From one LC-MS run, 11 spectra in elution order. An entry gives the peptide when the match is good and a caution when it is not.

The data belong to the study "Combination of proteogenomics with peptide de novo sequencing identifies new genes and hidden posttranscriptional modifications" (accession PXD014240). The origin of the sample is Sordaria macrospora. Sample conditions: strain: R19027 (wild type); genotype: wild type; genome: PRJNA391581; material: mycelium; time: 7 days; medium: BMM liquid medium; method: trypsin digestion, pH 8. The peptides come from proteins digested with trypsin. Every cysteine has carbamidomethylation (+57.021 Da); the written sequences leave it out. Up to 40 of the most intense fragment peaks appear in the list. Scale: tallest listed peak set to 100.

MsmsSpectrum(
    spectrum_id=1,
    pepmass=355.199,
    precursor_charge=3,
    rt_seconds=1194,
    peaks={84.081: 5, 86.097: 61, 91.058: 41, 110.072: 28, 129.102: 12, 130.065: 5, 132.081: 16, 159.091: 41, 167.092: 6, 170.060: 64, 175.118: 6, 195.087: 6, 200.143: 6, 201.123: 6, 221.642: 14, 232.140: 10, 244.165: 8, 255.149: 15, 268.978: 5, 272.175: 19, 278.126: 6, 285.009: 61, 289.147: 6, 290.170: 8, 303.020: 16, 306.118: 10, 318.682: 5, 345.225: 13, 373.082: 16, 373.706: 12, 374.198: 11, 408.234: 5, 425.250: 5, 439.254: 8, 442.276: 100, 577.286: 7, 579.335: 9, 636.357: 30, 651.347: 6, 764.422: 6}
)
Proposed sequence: WIQGHPLGR (0.99)
Interpreted peaks: 86.10: imm L/I | 110.07: imm H | 159.09: imm W | 167.09: internal GH-CO | 175.12: y1+ | 195.09: internal GH | 221.64: y4++ | 232.14: y2+ | 272.18: a2+ | 290.17: y5++ | 318.68: y6++ | 345.23: y3+ | 374.20: y7-NH3++ | 425.25: y4-NH3+ | 439.25: y8++ | 442.28: y4+ | 579.34: y5+ | 636.36: y6+ | 764.42: y7+

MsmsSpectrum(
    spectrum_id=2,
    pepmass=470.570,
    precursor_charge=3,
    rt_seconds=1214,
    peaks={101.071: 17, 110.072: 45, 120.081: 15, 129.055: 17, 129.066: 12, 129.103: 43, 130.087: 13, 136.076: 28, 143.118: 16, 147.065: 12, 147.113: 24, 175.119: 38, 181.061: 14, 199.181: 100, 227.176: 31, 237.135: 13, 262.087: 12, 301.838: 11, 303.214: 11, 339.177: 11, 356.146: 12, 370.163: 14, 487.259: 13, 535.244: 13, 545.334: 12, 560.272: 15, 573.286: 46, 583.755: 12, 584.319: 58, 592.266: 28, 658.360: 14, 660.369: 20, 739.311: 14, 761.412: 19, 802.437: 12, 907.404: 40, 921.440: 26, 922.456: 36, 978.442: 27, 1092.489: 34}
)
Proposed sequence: LLNM[Oxidation]CTDELKR isolated at M+1 (0.98)
Interpreted peaks: 175.12: y1+ | 199.18: a2+ | 227.18: b2+ | 303.21: y2+ | 545.33: y4+ | 660.37: y5+ | 761.41: y6+ | 921.44: y7+

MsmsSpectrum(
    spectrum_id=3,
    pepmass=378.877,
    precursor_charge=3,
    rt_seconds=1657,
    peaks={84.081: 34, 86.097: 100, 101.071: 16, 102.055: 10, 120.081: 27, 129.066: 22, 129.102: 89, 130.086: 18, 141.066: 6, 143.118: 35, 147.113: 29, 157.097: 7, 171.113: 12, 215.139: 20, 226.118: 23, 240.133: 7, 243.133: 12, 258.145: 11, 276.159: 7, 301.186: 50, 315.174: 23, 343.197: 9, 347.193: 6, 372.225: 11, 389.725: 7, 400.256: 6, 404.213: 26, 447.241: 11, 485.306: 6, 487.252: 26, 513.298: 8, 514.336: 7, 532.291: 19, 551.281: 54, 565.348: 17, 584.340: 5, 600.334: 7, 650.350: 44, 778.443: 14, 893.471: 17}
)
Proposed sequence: AGLDKVFGAEK (0.99)
Interpreted peaks: 84.08: imm K-NH3 | 86.10: imm L/I | 101.07: a2+ | 102.06: imm E | 120.08: imm F | 129.07: b2+ | 129.10: y1-H2O+ | 130.09: y1-NH3+ | 143.12: internal GL-CO | 147.11: y1+ | 171.11: internal GL | 258.15: y2-H2O+ | 276.16: y2+ | 343.20: internal DKV | 347.19: y3+ | 389.73: y7++ | 404.21: y4+ | 447.24: y8++ | 532.29: y10++ | 551.28: y5+ | 584.34: b6+ | 650.35: y6+ | 778.44: y7+ | 893.47: y8+

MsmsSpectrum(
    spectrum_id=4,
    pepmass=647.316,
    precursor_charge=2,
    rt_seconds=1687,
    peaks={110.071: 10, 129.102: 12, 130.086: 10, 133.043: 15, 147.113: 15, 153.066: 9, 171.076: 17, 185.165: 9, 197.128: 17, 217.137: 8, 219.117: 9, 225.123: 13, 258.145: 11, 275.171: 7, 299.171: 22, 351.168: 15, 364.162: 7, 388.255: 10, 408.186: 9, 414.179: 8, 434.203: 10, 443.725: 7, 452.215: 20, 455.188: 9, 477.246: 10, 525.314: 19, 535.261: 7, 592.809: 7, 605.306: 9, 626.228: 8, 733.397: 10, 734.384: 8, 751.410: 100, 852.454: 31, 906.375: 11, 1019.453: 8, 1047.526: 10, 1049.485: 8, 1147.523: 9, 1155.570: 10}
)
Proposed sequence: [Glu->pyro-Glu]-EIGCTPEHLQK (0.70)
Interpreted peaks: 110.07: imm H | 129.10: y1-H2O+ | 130.09: y1-NH3+ | 133.04: imm C(cam) | 147.11: y1+ | 197.13: a2+ | 225.12: b2+ | 258.15: y2-NH3+ | 275.17: y2+ | 364.16: internal PEH | 388.26: y3+ | 477.25: internal PEHL | 525.31: y4+ | 535.26: y9++ | 605.31: internal PEHLQ | 733.40: y6-H2O+ | 734.38: y6-NH3+ | 751.41: y6+ | 852.45: y7+ | 906.38: b8+ | 1019.45: b9+ | 1147.52: b10+

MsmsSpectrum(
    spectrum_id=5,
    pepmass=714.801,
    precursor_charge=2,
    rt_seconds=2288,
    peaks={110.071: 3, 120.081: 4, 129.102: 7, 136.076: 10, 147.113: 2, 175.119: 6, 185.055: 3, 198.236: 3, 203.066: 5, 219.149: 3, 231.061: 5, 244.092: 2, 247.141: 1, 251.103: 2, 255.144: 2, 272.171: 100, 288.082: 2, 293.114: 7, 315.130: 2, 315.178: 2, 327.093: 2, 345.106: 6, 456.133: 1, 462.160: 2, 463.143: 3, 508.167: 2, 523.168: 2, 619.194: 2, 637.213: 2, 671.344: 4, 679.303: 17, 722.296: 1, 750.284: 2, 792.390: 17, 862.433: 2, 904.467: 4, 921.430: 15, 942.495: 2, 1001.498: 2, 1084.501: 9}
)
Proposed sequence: GGN[Deamidated]DYEIYEDPR (0.95)
Interpreted peaks: 136.08: imm Y | 175.12: y1+ | 203.07: internal N[Deamidated]D-CO | 231.06: internal N[Deamidated]D | 255.14: y2-NH3+ | 272.17: y2+ | 288.08: internal GN[Deamidated]D | 293.11: internal YE | 327.09: b4-H2O+ | 345.11: b4+ | 508.17: b5+ | 523.17: internal N[Deamidated]DYE | 619.19: b6-H2O+ | 637.21: b6+ | 679.30: y5+ | 722.30: a7+ | 750.28: b7+ | 792.39: y6+ | 921.43: y7+ | 1084.50: y8+

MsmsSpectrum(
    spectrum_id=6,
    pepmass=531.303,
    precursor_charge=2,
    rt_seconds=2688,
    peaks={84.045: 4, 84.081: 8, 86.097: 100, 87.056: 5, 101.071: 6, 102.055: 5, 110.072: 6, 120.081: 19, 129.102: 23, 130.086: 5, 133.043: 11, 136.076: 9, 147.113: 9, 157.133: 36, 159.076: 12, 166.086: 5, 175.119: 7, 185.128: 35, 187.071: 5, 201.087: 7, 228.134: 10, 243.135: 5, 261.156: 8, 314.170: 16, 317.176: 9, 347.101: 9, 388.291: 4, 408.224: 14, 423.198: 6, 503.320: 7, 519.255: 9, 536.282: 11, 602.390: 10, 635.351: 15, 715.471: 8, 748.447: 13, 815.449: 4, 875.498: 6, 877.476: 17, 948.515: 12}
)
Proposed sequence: LAELVQFNK (0.99)
Interpreted peaks: 84.05: imm E-H2O | 84.08: imm K-NH3 | 86.10: imm L/I | 87.06: imm N | 101.07: imm Q | 102.06: imm E | 120.08: imm F | 129.10: y1-H2O+ | 130.09: y1-NH3+ | 147.11: y1+ | 157.13: a2+ | 185.13: b2+ | 201.09: internal AE | 228.13: internal VQ | 243.14: internal EL | 261.16: y2+ | 314.17: b3+ | 408.22: y3+ | 519.26: y4-NH3+ | 536.28: y4+ | 635.35: y5+ | 877.48: y7+ | 948.52: y8+

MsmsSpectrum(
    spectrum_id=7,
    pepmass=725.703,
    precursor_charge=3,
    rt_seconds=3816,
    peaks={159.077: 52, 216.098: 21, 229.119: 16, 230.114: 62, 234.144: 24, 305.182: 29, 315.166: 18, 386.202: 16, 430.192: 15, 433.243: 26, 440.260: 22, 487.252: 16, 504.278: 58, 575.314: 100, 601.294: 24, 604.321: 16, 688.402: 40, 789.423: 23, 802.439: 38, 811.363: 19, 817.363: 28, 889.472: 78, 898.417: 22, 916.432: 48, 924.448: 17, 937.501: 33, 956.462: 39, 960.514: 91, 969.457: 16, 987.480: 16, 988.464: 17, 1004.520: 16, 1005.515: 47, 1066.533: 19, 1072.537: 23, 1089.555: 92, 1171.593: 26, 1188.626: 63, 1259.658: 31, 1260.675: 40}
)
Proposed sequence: SAAAETATNVAVEASNLAAQASK (0.99)
Interpreted peaks: 159.08: b2+ | 216.10: internal TN | 229.12: internal VE | 230.11: b3+ | 234.14: y2+ | 305.18: y3+ | 315.17: internal TNV | 386.20: internal ATNV | 430.19: b5+ | 433.24: y4+ | 487.25: y5-NH3+ | 504.28: y5+ | 575.31: y6+ | 688.40: y7+ | 802.44: y8+ | 817.36: b9+ | 889.47: y9+ | 898.42: b10-H2O+ | 916.43: b10+ | 960.51: y10+ | 969.46: b11-H2O+ | 987.48: b11+ | 1072.54: y11-NH3+ | 1089.56: y11+ | 1171.59: y12-NH3+ | 1188.63: y12+ | 1259.66: y13+

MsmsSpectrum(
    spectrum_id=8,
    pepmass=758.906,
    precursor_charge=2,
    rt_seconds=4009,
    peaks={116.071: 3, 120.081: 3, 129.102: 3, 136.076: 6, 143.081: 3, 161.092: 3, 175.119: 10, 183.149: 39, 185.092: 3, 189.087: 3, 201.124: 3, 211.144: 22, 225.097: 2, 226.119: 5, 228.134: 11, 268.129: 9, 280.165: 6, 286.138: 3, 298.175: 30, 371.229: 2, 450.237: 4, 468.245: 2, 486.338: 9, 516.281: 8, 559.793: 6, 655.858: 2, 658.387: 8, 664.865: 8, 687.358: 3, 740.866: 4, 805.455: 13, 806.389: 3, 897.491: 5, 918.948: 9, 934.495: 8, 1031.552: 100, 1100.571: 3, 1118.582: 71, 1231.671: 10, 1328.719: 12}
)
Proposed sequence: STPISPEFGDLVVR (0.99)
Interpreted peaks: 120.08: imm F | 161.09: a2+ | 175.12: y1+ | 183.15: internal PI-CO | 185.09: internal SP | 189.09: b2+ | 201.12: internal IS | 211.14: internal PI | 268.13: b3-H2O+ | 280.17: internal PIS-H2O | 286.14: b3+ | 298.18: internal PIS | 468.25: b5-H2O+ | 486.34: y4+ | 516.28: y9++ | 559.79: y10++ | 655.86: y12-H2O++ | 658.39: y6+ | 664.87: y12++ | 805.46: y7+ | 934.50: y8+ | 1031.55: y9+ | 1100.57: y10-H2O+ | 1118.58: y10+ | 1231.67: y11+ | 1328.72: y12+

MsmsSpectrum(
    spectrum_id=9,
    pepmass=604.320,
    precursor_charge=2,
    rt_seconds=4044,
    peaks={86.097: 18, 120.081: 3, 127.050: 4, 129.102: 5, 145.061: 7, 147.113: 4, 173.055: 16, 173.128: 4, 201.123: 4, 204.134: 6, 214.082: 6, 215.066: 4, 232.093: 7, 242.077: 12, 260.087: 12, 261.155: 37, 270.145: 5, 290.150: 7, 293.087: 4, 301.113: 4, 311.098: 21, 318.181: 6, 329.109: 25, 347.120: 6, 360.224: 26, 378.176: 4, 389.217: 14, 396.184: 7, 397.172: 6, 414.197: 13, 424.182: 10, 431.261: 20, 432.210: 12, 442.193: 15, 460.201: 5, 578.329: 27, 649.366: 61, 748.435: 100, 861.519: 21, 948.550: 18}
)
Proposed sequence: N[Deamidated]GSSIVAFAVGGK (0.99)
Interpreted peaks: 86.10: imm L/I | 120.08: imm F | 129.10: y1-H2O+ | 145.06: a2+ | 147.11: y1+ | 173.06: b2+ | 173.13: internal SI-CO | 201.12: internal SI | 204.13: y2+ | 232.09: a3+ | 242.08: b3-H2O+ | 260.09: b3+ | 261.16: y3+ | 290.15: internal AFA | 318.18: internal VAF | 329.11: b4-H2O+ | 347.12: b4+ | 360.22: y4+ | 389.22: internal VAFA | 431.26: y5+ | 432.21: a5+ | 442.19: b5-H2O+ | 460.20: b5+ | 578.33: y6+ | 649.37: y7+ | 748.44: y8+ | 861.52: y9+ | 948.55: y10+

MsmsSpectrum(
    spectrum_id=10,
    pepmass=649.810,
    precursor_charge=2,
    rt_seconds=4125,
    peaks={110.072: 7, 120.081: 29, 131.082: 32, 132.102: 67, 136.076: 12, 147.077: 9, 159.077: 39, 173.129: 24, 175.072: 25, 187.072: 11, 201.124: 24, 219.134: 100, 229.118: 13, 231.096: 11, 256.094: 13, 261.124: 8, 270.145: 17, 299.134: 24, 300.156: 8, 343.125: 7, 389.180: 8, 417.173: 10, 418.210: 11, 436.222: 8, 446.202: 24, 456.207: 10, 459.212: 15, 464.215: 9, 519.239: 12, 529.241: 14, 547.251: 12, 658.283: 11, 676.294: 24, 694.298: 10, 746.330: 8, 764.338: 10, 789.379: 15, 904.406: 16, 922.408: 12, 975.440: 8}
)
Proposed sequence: SATGFTELDASSL (0.99)
Interpreted peaks: 120.08: imm F | 131.08: a2+ | 132.10: y1+ | 147.08: internal SS-CO | 159.08: b2+ | 175.07: internal SS | 187.07: internal DA | 201.12: y2-H2O+ | 219.13: y2+ | 229.12: internal LD | 231.10: internal TE | 299.13: b4-H2O+ | 300.16: internal LDA | 436.22: a5+ | 446.20: b5-H2O+ | 459.21: internal TELD | 464.22: b5+ | 547.25: b6-H2O+ | 676.29: b7-H2O+ | 694.30: b7+ | 789.38: b8-H2O+ | 904.41: b9-H2O+ | 922.41: b9+ | 975.44: b10-H2O+

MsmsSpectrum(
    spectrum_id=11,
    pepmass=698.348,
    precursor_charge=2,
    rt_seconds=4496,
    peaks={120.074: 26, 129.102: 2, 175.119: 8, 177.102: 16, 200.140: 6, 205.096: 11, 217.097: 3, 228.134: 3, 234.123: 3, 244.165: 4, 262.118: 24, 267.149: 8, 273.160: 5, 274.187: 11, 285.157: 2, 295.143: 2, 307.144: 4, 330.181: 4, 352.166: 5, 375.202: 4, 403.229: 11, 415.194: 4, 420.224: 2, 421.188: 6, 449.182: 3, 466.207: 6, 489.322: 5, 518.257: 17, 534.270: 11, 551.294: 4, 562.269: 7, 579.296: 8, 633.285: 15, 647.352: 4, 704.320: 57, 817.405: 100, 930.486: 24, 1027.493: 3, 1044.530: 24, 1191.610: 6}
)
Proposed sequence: GFFNILADDEVR (0.99)
Interpreted peaks: 175.12: y1+ | 177.10: a2+ | 200.14: internal NI-CO | 205.10: b2+ | 228.13: internal NI | 234.12: internal FN-CO | 262.12: internal FN | 267.15: internal FF-CO | 274.19: y2+ | 295.14: internal FF | 352.17: b3+ | 375.20: internal FNI | 403.23: y3+ | 449.18: b4-NH3+ | 466.21: b4+ | 518.26: y4+ | 551.29: a5+ | 562.27: b5-NH3+ | 579.30: b5+ | 633.29: y5+ | 704.32: y6+ | 817.41: y7+ | 930.49: y8+ | 1027.49: y9-NH3+ | 1044.53: y9+ | 1191.61: y10+